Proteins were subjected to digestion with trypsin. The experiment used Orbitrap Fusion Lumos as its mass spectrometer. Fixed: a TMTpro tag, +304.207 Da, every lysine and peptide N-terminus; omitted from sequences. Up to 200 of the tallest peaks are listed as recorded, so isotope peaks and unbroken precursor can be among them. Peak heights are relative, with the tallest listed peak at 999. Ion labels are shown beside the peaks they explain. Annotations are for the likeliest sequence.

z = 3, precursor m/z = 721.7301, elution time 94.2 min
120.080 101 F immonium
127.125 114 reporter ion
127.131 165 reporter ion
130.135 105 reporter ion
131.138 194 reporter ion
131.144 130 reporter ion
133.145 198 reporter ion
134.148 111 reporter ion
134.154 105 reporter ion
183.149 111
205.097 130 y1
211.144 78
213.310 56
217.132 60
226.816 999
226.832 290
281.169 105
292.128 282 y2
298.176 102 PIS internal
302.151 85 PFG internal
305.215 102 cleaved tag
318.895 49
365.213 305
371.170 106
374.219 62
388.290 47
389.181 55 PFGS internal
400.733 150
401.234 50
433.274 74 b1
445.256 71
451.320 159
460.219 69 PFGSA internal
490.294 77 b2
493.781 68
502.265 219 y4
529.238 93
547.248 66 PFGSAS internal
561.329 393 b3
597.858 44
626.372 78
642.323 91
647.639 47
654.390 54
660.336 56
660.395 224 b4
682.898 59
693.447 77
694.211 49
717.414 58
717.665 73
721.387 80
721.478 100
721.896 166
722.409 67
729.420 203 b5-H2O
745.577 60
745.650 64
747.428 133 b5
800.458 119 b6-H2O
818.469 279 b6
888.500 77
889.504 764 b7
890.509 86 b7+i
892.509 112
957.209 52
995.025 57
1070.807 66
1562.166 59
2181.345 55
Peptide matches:
1) QGAVSAAPFGSASILPISW (0.98)
Formula: C94[13C]7H156N22[15N]2O28
Precursor error: -0.5 ppm
Precursor neutral mass: 2162.168 Da
Cleavage: one end was not made by the enzyme
Residues the ladder does not order: P8-L15, P16-I17